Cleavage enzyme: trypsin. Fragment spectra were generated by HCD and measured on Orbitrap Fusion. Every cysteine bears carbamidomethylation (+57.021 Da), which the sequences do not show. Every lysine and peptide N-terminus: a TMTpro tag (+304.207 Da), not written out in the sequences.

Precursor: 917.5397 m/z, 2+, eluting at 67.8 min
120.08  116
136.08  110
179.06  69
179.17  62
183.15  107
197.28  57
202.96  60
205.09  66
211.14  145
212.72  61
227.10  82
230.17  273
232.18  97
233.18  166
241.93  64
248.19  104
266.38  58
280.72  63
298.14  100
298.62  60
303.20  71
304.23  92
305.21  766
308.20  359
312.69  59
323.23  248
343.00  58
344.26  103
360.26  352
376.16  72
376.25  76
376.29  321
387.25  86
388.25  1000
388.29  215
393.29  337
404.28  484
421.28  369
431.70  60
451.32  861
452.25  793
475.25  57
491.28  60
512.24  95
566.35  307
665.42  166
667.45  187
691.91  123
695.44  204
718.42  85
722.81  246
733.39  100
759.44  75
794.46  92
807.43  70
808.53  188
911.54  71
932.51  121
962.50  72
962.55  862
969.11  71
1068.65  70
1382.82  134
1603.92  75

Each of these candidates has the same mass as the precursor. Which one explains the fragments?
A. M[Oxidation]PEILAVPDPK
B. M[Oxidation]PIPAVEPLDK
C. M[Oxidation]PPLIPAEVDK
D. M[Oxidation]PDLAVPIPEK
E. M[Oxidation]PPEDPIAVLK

The peptide is M[Oxidation]PPLIPAEVDK (C).

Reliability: very high
Matched peaks: 451.32 y1 +K, 566.35 y2 +D, 665.42 y3 +V, 794.46 y4 +E, 962.55 y6 +PA, 1382.82 y10, 691.91 y10++, 452.25 b1 +M[Oxidation], 759.44 b4 +PPL, 695.44 b4-CH4SO, 808.53 b5-CH4SO, 298.14 internal PAE, 308.20 internal PPL, 421.28 internal PPLI, 512.24 internal PAEVD, 305.21 intact tag